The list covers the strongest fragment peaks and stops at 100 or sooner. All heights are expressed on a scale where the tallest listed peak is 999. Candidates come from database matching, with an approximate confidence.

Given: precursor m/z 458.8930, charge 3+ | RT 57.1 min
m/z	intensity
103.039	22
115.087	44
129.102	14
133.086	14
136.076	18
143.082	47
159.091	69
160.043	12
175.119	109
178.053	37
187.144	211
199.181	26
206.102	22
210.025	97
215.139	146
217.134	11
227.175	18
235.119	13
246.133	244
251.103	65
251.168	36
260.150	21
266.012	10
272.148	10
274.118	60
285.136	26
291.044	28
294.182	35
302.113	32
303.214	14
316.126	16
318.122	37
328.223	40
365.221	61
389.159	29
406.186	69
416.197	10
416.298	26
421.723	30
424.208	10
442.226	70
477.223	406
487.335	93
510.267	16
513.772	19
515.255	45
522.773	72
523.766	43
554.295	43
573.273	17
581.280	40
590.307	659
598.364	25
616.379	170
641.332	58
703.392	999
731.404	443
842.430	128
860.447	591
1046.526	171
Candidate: AAADWEDEALKR (confidence 99%)
Formula: C59H91N17O21
Theoretical neutral mass: 1373.6575 Da
Precursor error: -0.3 ppm
Bond coverage: 10 of 11
Species: Chlamydomonas reinhardtii
Neutral mass: 1373.657 Da
Interpreted peaks: 115.087 is a2; 143.082 is b2; 159.091 is Imm-W; 175.119 is y1; 303.214 is y2; 416.298 is y3; 421.723 is y7-H2O^2; 487.335 is y4; 515.255 is y8-NH3^2; 523.766 is y8^2; 581.280 is y9^2; 598.364 is y5-H2O; 616.379 is y5; 731.404 is y6; 842.430 is y7-H2O; 860.447 is y7; 1046.526 is y8

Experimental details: The biological material was derived from Chlamydomonas reinhardtii. Conditions of this sample: material: isolated lipid droplets; treatment: nitrogen starvation; genotype: wild type. Enzymatic digestion was performed using trypsin. Tandem mass spectra were obtained on Q Exactive HF.